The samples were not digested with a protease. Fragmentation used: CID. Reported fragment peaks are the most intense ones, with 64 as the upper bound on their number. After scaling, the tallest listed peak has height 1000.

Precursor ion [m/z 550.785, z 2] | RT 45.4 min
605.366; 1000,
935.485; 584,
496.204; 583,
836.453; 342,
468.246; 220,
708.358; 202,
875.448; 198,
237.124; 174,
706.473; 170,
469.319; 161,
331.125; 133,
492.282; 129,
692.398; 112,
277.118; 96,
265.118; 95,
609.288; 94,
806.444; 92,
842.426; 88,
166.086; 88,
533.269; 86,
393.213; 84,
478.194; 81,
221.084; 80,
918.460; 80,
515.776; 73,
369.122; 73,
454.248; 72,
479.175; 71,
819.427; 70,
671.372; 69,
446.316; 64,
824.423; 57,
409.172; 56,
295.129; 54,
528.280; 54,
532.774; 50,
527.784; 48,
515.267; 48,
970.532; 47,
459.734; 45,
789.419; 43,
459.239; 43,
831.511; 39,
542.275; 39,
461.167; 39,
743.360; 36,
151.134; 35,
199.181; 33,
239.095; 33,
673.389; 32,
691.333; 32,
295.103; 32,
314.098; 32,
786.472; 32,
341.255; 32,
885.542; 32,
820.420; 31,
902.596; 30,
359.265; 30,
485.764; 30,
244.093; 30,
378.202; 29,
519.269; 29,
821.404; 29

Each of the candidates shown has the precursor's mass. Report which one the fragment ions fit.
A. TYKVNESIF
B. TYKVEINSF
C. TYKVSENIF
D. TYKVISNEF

Answer D: TYKVISNEF. Matching b and y ions: 9 for A, 9 for B, 9 for C and 15 for D.

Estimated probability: 99%
Fragment annotation:
- 605.366: b5
- 935.485: b8
- 496.204: y4
- 836.453: y7
- 468.246: b8++
- 708.358: y6
- 237.124: a2
- 331.125: internal-SNE
- 492.282: b4
- 692.398: b6
- 277.118: y2-H2O
- 265.118: b2
- 609.288: y5
- 806.444: b7
- 166.086: y1
- 393.213: b3
- 478.194: y4-H2O
- 918.460: b8-NH3
- 479.175: y4-NH3
- 819.427: y7-NH3
- 409.172: y3
- 295.129: y2
- 459.734: b8-NH3++
- 789.419: b7-NH3
- 459.239: b8-H2O++
- 542.275: parent-NH3++
- 691.333: y6-NH3
- 341.255: internal-KVI
- 244.093: internal-NE
Likely interfering peptide: SEVILENGKL [z=2] - y6 673.389, y7 786.472, b8 842.426, y8 885.542